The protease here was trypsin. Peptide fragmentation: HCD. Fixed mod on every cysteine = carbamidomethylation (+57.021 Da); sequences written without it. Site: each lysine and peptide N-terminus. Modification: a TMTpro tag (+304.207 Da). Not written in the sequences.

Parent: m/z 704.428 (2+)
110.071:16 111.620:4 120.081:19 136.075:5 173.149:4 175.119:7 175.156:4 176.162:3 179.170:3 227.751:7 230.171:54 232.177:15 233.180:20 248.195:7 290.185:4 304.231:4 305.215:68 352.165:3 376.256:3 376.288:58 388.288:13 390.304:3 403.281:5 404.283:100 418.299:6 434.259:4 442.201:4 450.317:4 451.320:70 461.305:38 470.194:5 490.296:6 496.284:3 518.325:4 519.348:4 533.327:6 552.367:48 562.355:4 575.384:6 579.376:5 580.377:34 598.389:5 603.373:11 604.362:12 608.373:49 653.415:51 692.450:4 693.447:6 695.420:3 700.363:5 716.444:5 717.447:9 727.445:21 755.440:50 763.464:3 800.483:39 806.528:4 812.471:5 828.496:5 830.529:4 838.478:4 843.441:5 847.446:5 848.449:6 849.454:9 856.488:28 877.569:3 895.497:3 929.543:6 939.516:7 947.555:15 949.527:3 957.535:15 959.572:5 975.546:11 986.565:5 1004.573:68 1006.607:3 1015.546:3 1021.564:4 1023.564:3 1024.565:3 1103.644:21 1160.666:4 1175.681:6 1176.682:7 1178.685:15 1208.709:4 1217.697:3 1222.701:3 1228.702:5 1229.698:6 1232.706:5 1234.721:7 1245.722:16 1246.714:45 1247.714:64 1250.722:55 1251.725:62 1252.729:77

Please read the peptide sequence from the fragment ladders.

The precursor ion at m/z 704.428 carries charge 2+, so its neutral mass is 1406.841 Da.

y series, read from the C-terminus, starting from water plus a proton (19.018):
y1 451.320: +432.302 = K(+304.21)
y2 552.367: +101.047 = T
y3 653.415: +101.048 = T
y4 800.483: +147.068 = F
y5 947.555: +147.072 = F
y6 1004.573: +57.018 = G
Remainder from the last y ion to MH+: 403.28 = V with the terminal +304.21

Starting from a proton (1.007), the b series reads from the N-terminus:
b1 404.283: +403.276 = V with the terminal +304.21
b2 461.305: +57.022 = G
b3 608.373: +147.068 = F
b4 755.440: +147.067 = F
b5 856.488: +101.048 = T
b6 957.535: +101.047 = T
Delta (MH+ - H2O - last b): 432.30 = K(+304.21)

The matched sequence, VGFFTTK, has a theoretical mass of 1406.842 Da.

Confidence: confident
What each peak is:
y1 451.320
y2 552.367
y3 653.415
y4 800.483
y5 947.555
y6 1004.573
b1 404.283
b2 461.305
b3 608.373
b4 755.440
b5 856.488
b6 957.535
y5-H2O 929.543
y6-H2O 986.565
b5-H2O 838.478
a1 376.288
a3 580.377
a4 727.445
a5 828.496
precursor-H2O²⁺ 695.420
internal-GFF 352.165
immonium F 120.081
intact tag 305.215